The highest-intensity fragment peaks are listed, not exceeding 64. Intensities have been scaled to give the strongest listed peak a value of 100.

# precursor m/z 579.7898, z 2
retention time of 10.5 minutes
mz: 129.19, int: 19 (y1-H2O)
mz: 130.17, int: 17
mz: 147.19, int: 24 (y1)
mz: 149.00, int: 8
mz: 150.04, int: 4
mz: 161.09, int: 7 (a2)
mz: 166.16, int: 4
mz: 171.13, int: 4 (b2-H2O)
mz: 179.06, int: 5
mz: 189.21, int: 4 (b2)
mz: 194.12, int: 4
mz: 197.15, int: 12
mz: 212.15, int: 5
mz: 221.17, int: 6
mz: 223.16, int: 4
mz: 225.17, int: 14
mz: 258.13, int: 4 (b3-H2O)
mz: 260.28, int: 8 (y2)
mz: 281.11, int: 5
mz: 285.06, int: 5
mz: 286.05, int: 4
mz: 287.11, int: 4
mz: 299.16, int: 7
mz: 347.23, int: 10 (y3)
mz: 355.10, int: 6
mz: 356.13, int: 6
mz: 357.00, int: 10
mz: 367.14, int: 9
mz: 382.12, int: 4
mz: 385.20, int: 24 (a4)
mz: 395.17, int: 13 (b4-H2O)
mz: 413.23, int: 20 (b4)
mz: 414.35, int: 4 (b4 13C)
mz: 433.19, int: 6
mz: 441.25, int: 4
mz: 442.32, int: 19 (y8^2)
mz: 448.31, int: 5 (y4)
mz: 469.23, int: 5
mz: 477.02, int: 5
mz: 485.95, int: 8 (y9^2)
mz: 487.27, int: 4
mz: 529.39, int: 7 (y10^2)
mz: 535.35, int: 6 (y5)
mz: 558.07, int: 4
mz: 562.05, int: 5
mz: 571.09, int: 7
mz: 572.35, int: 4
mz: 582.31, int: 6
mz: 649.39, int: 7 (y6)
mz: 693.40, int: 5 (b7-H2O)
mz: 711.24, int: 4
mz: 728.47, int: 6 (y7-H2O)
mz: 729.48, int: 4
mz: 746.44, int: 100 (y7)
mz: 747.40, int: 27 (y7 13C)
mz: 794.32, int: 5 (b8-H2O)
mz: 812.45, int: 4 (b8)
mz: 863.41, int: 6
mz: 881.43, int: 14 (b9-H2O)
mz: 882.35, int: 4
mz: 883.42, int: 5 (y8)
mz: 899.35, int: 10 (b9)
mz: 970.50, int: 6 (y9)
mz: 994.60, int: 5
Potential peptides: {"TSSHPNSTSLK": 0.99}
Chemical formula: C47H79N15O19
Monoisotopic mass: 1157.5677 Da
Intensity explained: 63%
Bonds covered: 10 of 10
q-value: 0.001
Protein match: E3 ubiquitin/ISG15 ligase TRIM25 (TRIM25, Q14258)
Peptide ends: one end was not made by the enzyme
Stretches of unproven order: none

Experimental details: Sample organism: Homo sapiens. Conditions of this sample: run type: fraction series; strain: HCCLM3; material: cultured cells; health: hepatocellular carcinoma; medium: DMEM with 10% fetal bovine serum; extract: whole-cell lysate tryptic peptides, high-pH reversed-phase fractionated; fraction: 2. Enzymatic digestion was performed using trypsin. Spectra were recorded on Q Exactive HF using HCD fragmentation. Low-resolution MS/MS; allow 0.5 m/z on fragment masses.